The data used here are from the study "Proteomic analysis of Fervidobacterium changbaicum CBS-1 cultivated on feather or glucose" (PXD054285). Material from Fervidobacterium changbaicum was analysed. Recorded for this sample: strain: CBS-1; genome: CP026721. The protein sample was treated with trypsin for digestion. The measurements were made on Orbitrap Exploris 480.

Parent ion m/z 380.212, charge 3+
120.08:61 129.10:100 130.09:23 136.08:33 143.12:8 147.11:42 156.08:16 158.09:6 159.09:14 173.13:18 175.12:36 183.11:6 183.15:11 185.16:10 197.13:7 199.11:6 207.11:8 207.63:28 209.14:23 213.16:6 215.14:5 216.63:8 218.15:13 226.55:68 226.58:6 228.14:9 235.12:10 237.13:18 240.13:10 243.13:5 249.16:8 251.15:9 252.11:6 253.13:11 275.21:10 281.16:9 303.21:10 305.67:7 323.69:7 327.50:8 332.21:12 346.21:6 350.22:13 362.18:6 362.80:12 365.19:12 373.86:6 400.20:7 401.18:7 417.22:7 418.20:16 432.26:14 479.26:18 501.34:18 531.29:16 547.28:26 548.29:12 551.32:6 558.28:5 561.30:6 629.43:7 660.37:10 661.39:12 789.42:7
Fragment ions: 175.12 -> y1 +R, 303.21 -> y2 +K, 432.26 -> y3 +E, 216.63 -> y3++, 547.28 -> y4 +D, 660.37 -> y5 +I, 789.42 -> y6 +E, 237.13 -> b2 +HV, 350.22 -> b3 +L, 479.26 -> b4 +E, 240.13 -> b4++, 158.09 -> y1-NH3, 207.63 -> y3-H2O++, 332.21 -> b3-H2O, 209.14 -> a2
Candidate sequences:
#1 HVLEIDEKR [0.99]
PTMs: none | Elemental formula: C49H83N15O16 | Matched intensity: 25% | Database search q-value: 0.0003 | From protein: TetR/AcrR family transcriptional regulator (CBS1_09890, A0ABX5QUU1) | Position in protein: 220-228 | Species: Fervidobacterium changbaicum | Measured neutral mass: 1137.614 Da